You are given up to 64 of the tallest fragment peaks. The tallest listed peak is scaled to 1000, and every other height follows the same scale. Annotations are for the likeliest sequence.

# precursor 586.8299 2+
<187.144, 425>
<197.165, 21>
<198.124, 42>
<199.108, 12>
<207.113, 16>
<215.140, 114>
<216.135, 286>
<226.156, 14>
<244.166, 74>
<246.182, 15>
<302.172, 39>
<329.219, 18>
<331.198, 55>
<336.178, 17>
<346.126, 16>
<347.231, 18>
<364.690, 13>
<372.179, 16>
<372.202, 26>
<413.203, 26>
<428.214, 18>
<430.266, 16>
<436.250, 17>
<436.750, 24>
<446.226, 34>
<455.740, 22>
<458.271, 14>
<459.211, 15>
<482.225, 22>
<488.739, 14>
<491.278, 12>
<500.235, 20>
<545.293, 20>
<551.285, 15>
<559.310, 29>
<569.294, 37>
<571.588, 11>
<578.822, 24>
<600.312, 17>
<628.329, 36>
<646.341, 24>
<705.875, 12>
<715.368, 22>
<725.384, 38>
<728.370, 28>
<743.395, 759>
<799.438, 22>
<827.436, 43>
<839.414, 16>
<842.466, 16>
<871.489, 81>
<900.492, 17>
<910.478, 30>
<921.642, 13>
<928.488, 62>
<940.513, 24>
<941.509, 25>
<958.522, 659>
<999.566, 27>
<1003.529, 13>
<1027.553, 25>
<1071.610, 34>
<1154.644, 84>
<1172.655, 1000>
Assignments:
187.144,a2+
198.124,int(SK-H2O)
199.108,int(PT)
215.140,b2+
216.135,int(SK)
226.156,y2-H2O+
244.166,y2+
302.172,b3+
329.219,int(ISK)
331.198,y3+
372.202,y7++
413.203,int(PTVD)
428.214,y4-H2O+
430.266,b4+
436.250,y8++
446.226,y4+
500.235,int(PTVDS)
545.293,y5+
628.329,y6-H2O+
646.341,y6+
725.384,y7-H2O+
743.395,y7+
842.466,b8+
871.489,y8+
940.513,y9-H2O+
941.509,y9-H2O+ M+1
958.522,y9+
1071.610,y10+
1172.655,precursor+
Candidate: TISKPTVDSPK
Assignment confidence: 99%
Runners-up: none
Theoretical neutral mass: 1171.6449 Da
Precursor mass error: +0.3 ppm
Share of listed intensity explained: 83%
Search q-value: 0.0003
Protein: Nucleoporin NUP159 (NUP159, P40477)
Residues: 649-659
Specificity: one end was not made by the enzyme
Order not fixed by the main ion series: P10-K11

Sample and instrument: This one is from Saccharomyces cerevisiae. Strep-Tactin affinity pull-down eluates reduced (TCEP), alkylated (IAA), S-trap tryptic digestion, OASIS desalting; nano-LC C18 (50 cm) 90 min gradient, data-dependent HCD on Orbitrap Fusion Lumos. Protease: trypsin. The data come from Orbitrap Fusion Lumos. Processing: isotope clusters collapsed and converted to charge 1; other peaks left as measured.